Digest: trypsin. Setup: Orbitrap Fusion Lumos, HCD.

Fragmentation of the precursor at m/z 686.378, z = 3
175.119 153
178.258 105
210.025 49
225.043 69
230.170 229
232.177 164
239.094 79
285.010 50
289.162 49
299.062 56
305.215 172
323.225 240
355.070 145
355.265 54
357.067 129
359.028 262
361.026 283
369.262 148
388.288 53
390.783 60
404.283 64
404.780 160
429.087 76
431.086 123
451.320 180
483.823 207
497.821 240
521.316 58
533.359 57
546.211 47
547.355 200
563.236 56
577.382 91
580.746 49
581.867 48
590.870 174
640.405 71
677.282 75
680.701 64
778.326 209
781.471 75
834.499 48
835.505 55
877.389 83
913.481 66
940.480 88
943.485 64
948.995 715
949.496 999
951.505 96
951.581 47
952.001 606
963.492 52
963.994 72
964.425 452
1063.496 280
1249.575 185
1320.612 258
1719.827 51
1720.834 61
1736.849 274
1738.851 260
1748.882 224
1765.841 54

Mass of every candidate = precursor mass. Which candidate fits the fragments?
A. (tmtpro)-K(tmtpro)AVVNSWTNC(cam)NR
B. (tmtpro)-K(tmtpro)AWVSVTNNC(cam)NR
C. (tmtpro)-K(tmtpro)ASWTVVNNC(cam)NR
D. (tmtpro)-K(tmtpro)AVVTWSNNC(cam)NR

Option B: (tmtpro)-K(tmtpro)AWVSVTNNC(cam)NR. Matched fragment ions of the b and y series: 7 for A, 16 for B, 8 for C and 8 for D.

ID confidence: 99%
Fragment matches: y1 (175.119) | y2 (289.162) | intact tag (305.215) | b1++ (369.262) | b2++ (404.780) | b3++ (497.821) | y4-NH3 (546.211) | b4++ (547.355) | y4 (563.236) | b5-H2O++ (581.867) | b5++ (590.870) | b6++ (640.405) | y5 (677.282) | precursor-NH3+++ (680.701) | y6 (778.326) | y7 (877.389) | y8 (964.425) | y9 (1063.496) | y10 (1249.575) | y11 (1320.612)